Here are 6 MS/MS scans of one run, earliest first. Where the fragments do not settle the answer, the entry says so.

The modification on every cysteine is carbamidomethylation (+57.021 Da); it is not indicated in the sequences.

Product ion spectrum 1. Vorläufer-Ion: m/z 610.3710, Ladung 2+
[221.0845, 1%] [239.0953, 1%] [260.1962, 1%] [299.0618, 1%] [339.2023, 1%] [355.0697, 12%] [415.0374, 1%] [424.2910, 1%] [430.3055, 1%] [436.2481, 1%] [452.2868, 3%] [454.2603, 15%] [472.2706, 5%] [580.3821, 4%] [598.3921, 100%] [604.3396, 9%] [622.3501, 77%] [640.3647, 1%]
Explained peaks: nothing assigned
Call: not identified

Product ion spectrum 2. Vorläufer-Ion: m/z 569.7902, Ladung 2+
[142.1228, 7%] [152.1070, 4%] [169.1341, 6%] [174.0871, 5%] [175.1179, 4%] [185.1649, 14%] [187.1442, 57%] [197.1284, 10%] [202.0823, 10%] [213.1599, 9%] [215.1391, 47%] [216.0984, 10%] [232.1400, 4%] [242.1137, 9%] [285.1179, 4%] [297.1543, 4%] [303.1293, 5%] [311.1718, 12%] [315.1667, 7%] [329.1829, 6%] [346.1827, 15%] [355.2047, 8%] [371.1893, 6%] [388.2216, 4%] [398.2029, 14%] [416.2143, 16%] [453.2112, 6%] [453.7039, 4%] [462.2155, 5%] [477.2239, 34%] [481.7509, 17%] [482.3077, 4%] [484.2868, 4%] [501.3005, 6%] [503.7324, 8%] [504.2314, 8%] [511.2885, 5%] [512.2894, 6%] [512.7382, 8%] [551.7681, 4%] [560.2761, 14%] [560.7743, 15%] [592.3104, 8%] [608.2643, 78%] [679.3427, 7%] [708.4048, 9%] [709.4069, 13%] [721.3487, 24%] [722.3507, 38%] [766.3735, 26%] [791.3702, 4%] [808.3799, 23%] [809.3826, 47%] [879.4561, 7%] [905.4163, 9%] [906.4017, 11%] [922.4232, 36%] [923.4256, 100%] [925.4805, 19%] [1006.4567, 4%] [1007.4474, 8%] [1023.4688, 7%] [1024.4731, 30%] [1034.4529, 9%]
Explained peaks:
766.3735 y7
481.7509 y9-H2O^2
560.7743 precursor-H2O^2
242.1137 b3-H2O
592.3104 y5
679.3427 y6
879.4561 y8
Call: ASTLSSPFNSK, likely, 75%

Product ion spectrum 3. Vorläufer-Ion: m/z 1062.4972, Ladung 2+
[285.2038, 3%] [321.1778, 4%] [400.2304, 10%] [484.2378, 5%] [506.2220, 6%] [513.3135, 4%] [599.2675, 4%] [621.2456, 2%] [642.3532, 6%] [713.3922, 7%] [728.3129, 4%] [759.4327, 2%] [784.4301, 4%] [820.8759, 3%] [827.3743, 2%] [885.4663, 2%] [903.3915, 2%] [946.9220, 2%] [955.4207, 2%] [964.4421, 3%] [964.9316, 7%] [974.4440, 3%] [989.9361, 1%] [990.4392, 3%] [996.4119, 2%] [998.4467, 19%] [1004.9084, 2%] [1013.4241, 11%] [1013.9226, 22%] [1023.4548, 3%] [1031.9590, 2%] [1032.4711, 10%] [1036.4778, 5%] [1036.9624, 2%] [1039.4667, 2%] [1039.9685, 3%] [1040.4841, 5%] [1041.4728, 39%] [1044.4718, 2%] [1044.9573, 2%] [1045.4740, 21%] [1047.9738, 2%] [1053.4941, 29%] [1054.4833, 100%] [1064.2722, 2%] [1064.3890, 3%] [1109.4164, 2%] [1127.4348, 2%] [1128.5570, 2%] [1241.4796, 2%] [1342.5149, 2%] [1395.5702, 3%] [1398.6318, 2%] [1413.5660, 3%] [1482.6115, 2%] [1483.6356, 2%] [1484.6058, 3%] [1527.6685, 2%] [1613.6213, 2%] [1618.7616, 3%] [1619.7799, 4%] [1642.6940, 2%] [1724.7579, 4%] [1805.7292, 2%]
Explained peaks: nothing assigned
Call: no confident match

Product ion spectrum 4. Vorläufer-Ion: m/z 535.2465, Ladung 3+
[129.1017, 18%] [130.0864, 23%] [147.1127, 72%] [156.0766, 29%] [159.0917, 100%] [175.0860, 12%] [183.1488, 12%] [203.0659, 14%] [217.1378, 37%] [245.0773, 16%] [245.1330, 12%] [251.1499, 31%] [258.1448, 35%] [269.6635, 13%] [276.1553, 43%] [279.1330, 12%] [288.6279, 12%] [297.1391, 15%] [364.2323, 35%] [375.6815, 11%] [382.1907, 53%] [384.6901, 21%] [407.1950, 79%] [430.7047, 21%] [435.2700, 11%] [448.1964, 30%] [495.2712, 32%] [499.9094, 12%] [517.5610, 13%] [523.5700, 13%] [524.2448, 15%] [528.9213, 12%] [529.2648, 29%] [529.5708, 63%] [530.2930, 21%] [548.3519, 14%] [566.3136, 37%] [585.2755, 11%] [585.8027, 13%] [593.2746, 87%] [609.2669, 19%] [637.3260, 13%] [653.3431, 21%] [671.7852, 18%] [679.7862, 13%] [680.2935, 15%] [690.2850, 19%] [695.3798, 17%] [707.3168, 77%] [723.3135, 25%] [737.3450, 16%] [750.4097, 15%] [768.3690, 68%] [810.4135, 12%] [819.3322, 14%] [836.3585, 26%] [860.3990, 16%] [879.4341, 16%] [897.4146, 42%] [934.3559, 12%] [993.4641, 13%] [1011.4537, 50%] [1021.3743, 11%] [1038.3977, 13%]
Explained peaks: nothing assigned
Call: unidentified
Part of the spectrum fits: IIHIASDENWM(+15.99)EK (3+), giving y1 147.1127, y2 276.1553, b3 364.2323, b5 548.3519, y4 609.2669, y5 723.3135, b7 750.4097

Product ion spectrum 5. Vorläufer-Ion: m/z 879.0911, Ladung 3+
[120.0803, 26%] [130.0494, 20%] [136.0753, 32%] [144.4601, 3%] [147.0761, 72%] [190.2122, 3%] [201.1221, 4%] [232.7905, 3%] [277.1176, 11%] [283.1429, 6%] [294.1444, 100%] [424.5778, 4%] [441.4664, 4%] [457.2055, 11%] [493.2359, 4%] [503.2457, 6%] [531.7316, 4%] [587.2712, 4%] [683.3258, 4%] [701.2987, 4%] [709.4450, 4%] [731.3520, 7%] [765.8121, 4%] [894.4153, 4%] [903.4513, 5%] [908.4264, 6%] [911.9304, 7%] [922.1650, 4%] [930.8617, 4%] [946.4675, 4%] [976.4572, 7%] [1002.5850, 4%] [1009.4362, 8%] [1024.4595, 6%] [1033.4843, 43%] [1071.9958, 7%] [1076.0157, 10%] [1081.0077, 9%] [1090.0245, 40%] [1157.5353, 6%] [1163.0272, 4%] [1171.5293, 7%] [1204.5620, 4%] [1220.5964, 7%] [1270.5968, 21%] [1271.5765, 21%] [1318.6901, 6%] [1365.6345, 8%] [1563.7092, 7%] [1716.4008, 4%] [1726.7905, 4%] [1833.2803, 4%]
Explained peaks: nothing assigned
Call: unassigned

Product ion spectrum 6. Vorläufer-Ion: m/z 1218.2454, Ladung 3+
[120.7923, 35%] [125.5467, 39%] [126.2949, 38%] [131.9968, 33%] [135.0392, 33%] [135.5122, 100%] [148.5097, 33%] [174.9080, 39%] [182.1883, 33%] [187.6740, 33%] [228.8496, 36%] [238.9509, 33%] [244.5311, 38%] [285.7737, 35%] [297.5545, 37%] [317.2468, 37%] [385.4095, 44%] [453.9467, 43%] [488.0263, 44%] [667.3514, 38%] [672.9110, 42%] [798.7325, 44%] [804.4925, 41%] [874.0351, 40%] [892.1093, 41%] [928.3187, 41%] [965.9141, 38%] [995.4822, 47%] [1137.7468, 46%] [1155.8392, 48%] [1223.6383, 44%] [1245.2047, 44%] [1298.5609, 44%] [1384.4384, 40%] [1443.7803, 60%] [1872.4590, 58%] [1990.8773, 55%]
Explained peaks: nothing assigned
Call: no confident match

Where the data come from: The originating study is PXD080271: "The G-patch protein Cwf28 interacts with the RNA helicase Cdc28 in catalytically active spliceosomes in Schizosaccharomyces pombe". The biological material was derived from Schizosaccharomyces pombe. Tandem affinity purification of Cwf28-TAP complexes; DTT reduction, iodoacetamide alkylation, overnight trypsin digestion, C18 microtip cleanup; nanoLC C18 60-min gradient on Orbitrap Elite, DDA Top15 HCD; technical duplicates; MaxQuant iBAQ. Conditions of this sample: strain: h- cwf28-TAP::KanMX4; genotype: Cwf28 C-terminally TAP-tagged; material: tandem affinity purification eluate from cells; treatment: bait: Cwf28-TAP; medium: YE + 5S, 32 °C; extract: tandem affinity purification, tryptic digest. Peptides were produced with trypsin as the protease. MS instrument: LTQ Orbitrap Elite | fragmentation: HCD.